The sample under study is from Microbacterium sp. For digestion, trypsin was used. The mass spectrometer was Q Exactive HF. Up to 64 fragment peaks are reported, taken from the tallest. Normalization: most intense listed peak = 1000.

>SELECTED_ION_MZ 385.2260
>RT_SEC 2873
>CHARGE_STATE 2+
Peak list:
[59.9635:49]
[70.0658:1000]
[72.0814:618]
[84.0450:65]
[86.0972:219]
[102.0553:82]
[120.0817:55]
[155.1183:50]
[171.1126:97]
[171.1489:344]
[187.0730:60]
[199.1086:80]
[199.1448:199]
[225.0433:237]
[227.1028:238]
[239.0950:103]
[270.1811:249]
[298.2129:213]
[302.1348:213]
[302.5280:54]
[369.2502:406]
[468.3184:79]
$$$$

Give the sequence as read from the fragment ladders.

A neutral mass of 768.437 Da follows from the precursor at m/z 385.2260 with charge 2+.

In the b series, reading runs from the N-terminus and begins at a proton (1.007):
b2 199.1448: +198.1375 = tentatively V + V
b3 298.2129: +99.0681 = V
b4 369.2502: +71.0373 = A
b5 468.3184: +99.0682 = V
How far from the last b ion to MH+ minus water? 283.12 = a gap that fits P + W (order open)

Combined: (198.1375 Da)VAV(283.12 Da). These steps give only the mass of each gap.

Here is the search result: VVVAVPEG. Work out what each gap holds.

The gap of 198.1375 is VV, calculated 198.137.
The gap of 283.12 is PEG, calculated 283.117.
The peptide's calculated mass is 768.438 Da.

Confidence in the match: 0.99
Peak assignments: y3 302.1348, b2 199.1448, b3 298.2129, b4 369.2502, b5 468.3184, y2-H2O 187.0730, a2 171.1489, internal-VA 171.1126, internal-PE-CO 199.1086, internal-PE 227.1028, internal-VVA 270.1811, imm P 70.0658, imm V 72.0814, imm E-H2O 84.0450, imm E 102.0553